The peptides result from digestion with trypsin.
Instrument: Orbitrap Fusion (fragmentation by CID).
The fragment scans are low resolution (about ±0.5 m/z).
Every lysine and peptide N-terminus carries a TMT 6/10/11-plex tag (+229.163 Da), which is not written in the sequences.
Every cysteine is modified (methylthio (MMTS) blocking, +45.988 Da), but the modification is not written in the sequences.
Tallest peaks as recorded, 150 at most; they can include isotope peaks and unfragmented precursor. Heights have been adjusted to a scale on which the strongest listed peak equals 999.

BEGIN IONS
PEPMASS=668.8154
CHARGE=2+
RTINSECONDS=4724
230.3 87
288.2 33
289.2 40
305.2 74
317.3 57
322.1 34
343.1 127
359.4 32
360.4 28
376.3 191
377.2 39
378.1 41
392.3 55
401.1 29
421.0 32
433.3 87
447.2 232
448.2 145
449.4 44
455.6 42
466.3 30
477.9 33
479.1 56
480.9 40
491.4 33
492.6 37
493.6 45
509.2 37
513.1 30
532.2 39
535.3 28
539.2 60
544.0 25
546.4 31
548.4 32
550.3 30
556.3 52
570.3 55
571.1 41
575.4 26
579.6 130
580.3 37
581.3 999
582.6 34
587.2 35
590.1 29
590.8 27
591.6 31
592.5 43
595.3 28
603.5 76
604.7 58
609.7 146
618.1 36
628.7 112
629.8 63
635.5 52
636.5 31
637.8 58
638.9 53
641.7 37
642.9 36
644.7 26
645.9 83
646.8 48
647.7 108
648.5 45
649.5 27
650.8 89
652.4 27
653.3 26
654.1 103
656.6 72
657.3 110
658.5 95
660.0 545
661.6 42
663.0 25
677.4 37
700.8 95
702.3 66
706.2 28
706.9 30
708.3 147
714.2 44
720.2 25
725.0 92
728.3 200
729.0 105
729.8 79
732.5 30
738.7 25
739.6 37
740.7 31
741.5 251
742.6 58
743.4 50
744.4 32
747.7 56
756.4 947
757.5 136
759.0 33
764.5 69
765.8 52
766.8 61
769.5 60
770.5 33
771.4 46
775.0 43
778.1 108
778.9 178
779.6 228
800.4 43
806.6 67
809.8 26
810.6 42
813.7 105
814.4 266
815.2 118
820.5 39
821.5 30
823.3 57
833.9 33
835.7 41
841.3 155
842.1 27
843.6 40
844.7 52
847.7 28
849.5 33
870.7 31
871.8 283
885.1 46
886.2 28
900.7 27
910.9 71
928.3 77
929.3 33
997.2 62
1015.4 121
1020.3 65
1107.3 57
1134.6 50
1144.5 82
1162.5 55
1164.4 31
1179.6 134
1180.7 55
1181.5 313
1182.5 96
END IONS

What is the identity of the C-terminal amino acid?
Arginine (R)

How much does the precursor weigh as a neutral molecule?
1335.616 Da; that is (m/z − 1.00728) times 2.

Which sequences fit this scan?
SCDFLSSFR [99%]

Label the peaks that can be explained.
756.4 = y6, 317.3 = b1, 466.3 = b2, 581.3 = b3, 728.3 = b4, 841.3 = b5, 928.3 = b6, 1015.4 = b7, 1162.5 = b8, 1144.5 = b8-H2O, 289.2 = a1, 660.0 = prec-H2O^2, 757.5 = y6 13C, 842.1 = b5 13C, 929.3 = b6 13C

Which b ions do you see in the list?
b1, b2, b3, b4, b5, b6, b7 and b8.